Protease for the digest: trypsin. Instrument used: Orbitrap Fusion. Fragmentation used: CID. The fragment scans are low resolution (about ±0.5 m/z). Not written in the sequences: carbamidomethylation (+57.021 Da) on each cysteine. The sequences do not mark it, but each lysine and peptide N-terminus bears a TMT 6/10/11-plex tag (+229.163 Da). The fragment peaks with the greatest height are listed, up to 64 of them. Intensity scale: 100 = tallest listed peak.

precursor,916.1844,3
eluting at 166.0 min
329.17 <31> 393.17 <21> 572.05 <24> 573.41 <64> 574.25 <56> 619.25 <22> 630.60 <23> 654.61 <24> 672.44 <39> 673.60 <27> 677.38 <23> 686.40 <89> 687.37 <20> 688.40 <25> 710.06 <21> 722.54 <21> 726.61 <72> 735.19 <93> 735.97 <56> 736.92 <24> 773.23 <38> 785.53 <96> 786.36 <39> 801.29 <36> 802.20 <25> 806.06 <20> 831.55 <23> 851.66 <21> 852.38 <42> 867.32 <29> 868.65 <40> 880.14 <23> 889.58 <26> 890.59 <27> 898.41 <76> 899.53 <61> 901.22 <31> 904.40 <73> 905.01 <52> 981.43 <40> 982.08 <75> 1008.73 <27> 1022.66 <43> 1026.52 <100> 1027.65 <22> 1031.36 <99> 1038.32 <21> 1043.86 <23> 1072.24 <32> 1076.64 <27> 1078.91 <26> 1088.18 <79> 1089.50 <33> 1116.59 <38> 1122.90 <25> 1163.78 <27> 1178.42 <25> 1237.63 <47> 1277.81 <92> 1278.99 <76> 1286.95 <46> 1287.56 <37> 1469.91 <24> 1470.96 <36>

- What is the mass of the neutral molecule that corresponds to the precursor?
  Mass (neutral) 2745.531 Da, computed as (m/z − 1.00728) × 3.

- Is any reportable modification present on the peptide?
  None to report.

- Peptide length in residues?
  It has 24 residues.

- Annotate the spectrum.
  y6 at 686.40; y10 at 1026.52; y15 at 1469.91; y20^2 at 1038.32; b1 at 329.17; b4 at 672.44; b7 at 1076.64; b8 at 1163.78; b15^2 at 889.58; b18^2 at 1031.36; b20^2 at 1116.59; b22^2 at 1237.63; b23^2 at 1286.95; y10-H2O at 1008.73; y7^2 or b5^2 at 393.17; b3 or y5 at 573.41; y7 or b5 at 785.53; y19^2 or b17^2 at 981.43; b9 or b23-H2O^2 at 1277.81; y6 isotope at 687.37; y10 isotope at 1027.65

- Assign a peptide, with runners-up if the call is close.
  VPFVLQYSNPSGTTGALVIGELVR
P(correct): 99%
Could also be: n/a

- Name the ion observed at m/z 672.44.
  The peak at m/z 672.44 comes from b4, that is, the first 4 residues (VPFV), charge 1+.

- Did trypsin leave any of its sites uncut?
  Zero.